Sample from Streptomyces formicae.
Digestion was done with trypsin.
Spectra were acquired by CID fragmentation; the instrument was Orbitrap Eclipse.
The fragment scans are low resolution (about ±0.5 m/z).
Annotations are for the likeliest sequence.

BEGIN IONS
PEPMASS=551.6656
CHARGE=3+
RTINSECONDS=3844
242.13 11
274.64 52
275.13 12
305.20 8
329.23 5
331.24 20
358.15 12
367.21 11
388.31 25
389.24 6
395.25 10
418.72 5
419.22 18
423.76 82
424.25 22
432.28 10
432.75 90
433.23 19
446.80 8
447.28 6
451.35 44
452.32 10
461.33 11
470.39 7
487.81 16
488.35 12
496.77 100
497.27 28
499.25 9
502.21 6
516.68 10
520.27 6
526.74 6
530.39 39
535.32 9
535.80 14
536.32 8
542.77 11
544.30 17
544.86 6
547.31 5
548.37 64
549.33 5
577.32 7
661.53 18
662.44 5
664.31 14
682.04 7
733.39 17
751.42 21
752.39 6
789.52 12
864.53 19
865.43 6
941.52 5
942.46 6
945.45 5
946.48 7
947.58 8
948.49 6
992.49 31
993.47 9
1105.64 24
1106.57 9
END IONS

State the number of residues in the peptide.
It has 10 residues.

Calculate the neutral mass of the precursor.
From (m/z − 1.00728) × 3 we get 1651.975 Da.

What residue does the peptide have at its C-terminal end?
K, that is, lysine.

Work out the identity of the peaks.
* 451.35 = y1 +K[+304.2071]
* 548.37 = y2 +P
* 274.64 = y2 2+
* 661.53 = y3 +L
* 331.24 = y3 2+
* 789.52 = y4 +Q
* 395.25 = y4 2+
* 419.22 = b1 +[+304.2071]-N
* 520.27 = b2 +T
* 577.32 = b3 +G
* 664.31 = b4 +S
* 751.42 = b5 +S
* 864.53 = b6 +L
* 432.75 = b6 2+
* 992.49 = b7 +Q
* 496.77 = b7 2+
* 1105.64 = b8 +L
* 530.39 = y2-H2O
* 502.21 = b2-H2O
* 733.39 = b5-H2O
* 367.21 = b5-H2O 2+
* 423.76 = b6-H2O 2+
* 487.81 = b7-H2O 2+
* 544.30 = b8-H2O 2+
* 452.32 = y1 isotope
* 662.44 = y3 isotope
* 752.39 = b5 isotope
* 865.43 = b6 isotope
* 993.47 = b7 isotope
* 1106.57 = b8 isotope

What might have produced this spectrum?
[+304.2071]-NTGSSLQLPK[+304.2071] (very strong)

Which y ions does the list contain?
y1, y2, y3 and y4.